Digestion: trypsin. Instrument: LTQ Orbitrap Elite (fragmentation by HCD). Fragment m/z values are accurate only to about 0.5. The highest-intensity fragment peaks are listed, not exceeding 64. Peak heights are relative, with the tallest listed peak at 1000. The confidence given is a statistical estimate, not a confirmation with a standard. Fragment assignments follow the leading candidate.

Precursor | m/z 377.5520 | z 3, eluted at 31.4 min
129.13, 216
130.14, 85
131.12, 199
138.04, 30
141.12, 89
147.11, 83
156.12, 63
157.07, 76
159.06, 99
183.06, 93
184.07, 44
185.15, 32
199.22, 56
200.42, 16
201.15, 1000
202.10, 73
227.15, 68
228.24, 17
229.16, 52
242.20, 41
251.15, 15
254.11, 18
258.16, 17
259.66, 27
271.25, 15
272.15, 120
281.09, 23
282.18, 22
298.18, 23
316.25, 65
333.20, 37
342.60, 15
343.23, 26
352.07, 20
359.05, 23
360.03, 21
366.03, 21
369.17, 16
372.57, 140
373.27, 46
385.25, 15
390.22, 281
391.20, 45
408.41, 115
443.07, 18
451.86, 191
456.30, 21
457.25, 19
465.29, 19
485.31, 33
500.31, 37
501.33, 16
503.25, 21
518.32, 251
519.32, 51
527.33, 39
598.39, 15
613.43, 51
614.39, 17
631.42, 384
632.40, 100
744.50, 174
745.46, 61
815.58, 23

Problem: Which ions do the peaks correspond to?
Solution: {"y1+ +K": 147.11, "y3+ +GE": 333.20, "y4+ +G": 390.22, "y5+ +K": 518.32, "y5++": 259.66, "y6+ +L": 631.42, "y7+ +I": 744.50, "y7++": 372.57, "y8+ +A": 815.58, "y8++": 408.41, "y9++ +S": 451.86, "b2+ +DL": 229.16, "b5+ +SAI": 500.31, "b6+ +L": 613.43, "y1-H2O+": 129.13, "a2+": 201.15, "y4+ isotope": 391.20, "b5+ isotope": 501.33, "y5+ isotope": 519.32, "b6+ isotope": 614.39, "y6+ isotope": 632.40, "y7+ isotope": 745.46}

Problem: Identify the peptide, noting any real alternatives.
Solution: DLSAILKGGEK
Est. probability: 99%
Next best: none

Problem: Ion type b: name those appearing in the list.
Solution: b2, b5 and b6.

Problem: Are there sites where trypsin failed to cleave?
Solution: 1 altogether: after K7.